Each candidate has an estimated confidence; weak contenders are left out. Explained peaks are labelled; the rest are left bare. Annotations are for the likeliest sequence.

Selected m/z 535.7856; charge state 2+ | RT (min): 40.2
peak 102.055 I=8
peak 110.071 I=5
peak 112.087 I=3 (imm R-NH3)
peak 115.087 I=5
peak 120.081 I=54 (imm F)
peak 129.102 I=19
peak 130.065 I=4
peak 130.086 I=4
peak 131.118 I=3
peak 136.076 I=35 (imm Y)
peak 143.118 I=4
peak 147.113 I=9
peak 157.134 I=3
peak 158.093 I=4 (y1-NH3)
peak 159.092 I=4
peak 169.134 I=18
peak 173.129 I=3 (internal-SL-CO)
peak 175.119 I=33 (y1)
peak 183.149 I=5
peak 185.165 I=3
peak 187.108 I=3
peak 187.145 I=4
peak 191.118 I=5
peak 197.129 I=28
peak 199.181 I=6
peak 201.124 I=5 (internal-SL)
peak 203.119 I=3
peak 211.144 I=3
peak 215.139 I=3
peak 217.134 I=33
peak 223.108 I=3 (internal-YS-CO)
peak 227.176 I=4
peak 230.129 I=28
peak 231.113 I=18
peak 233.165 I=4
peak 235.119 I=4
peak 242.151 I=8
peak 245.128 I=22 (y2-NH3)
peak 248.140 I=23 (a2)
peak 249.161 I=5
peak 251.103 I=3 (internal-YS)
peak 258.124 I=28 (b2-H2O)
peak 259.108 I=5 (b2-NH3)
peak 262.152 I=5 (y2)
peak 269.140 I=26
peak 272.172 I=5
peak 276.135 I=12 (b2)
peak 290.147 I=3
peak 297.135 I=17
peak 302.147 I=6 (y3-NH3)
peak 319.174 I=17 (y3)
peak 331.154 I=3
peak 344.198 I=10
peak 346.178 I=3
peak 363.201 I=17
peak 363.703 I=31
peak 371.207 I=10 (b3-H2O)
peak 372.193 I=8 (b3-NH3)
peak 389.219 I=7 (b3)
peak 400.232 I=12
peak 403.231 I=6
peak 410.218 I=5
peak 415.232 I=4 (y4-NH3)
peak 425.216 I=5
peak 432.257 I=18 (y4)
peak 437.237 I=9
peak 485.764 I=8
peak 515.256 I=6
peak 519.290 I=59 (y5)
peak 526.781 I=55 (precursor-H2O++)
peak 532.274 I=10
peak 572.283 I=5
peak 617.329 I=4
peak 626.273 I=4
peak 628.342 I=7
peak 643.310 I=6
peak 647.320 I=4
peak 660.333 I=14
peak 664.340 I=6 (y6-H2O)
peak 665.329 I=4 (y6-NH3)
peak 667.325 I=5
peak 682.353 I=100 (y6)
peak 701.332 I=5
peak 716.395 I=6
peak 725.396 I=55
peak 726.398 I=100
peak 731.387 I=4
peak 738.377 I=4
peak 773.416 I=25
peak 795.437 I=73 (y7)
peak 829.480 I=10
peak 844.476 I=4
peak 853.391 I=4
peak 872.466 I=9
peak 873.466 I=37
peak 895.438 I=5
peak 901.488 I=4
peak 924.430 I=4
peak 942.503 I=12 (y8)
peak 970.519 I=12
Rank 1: QFIYSLGSR (secure, 99%)
Elemental formula: C49H75N13O14 | Monoisotopic mass: 1069.5556 Da | Precursor error: +0.9 ppm | Matched intensity: 45% | Bonds covered: 8 of 8

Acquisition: Cleaved with trypsin. Instrument used: Orbitrap Fusion Lumos.